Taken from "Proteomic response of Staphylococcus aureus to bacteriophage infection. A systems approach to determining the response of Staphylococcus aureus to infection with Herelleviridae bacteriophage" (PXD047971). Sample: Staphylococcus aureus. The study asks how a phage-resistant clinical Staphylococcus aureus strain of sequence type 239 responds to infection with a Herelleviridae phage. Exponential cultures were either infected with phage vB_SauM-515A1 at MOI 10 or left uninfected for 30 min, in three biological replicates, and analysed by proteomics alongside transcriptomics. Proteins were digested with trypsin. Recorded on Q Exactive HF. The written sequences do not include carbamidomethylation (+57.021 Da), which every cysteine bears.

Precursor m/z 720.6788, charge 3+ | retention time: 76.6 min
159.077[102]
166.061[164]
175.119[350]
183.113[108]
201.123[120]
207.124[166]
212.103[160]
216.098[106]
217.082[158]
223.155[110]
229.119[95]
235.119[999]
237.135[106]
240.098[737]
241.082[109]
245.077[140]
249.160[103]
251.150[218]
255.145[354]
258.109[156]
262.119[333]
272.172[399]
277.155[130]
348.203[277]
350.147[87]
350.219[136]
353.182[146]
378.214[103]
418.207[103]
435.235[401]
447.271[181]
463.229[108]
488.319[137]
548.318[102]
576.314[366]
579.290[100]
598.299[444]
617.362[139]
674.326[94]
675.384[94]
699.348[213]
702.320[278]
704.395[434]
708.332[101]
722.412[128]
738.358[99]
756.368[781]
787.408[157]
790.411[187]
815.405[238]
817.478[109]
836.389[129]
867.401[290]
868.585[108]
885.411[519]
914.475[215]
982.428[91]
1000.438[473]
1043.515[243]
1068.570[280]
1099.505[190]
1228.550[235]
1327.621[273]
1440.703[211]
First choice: EQLDPHLVEVDEGTYYPR (firm)
Modified residues: none
Elemental formula: C96H142N24O33
Precursor error: -1.2 ppm
Bonds covered: 13 of 17
Neutral mass: 2159.015 Da
Residues whose order the peaks leave open: E1-Q2, L3-H6
Interpreted peaks:
159.077[102] [internal GT]
166.061[164] [unknown]
175.119[350] [y1+]
183.113[108] [unknown]
201.123[120] [internal LD-CO]
207.124[166] [internal PH-CO]
212.103[160] [unknown]
216.098[106] [unknown]
217.082[158] [internal DE-CO]
223.155[110] [internal HL-CO]
229.119[95] [internal LD]
235.119[999] [internal PH]
237.135[106] [unknown]
240.098[737] [b2-H2O+]
241.082[109] [b2-NH3+]
245.077[140] [internal DE]
249.160[103] [unknown]
251.150[218] [internal HL]
255.145[354] [y2-NH3+]
258.109[156] [b2+]
262.119[333] [unknown]
272.172[399] [y2+]
277.155[130] [unknown]
348.203[277] [internal PHL]
350.147[87] [internal DPH]
350.219[136] [internal HLV]
353.182[146] [b3-H2O+]
378.214[103] [unknown]
418.207[103] [y3-NH3+]
435.235[401] [y3+]
447.271[181] [internal PHLV]
463.229[108] [internal LDPH]
488.319[137] [unknown]
548.318[102] [unknown]
576.314[366] [internal PHLVE]
579.290[100] [unknown]
598.299[444] [y4+]
617.362[139] [unknown]
674.326[94] [unknown]
675.384[94] [internal PHLVEV]
699.348[213] [y5+]
702.320[278] [b6-H2O+]
704.395[434] [unknown]
708.332[101] [unknown]
722.412[128] [unknown]
738.358[99] [y6-H2O+]
756.368[781] [y6+]
787.408[157] [unknown]
790.411[187] [unknown]
815.405[238] [b7-H2O+]
817.478[109] [unknown]
836.389[129] [unknown]
867.401[290] [y7-H2O+]
868.585[108] [unknown]
885.411[519] [y7+]
914.475[215] [b8-H2O+]
982.428[91] [y8-H2O+]
1000.438[473] [y8+]
1043.515[243] [b9-H2O+]
1068.570[280] [unknown]
1099.505[190] [y9+]
1228.550[235] [y10+]
1327.621[273] [y11+]
1440.703[211] [y12+]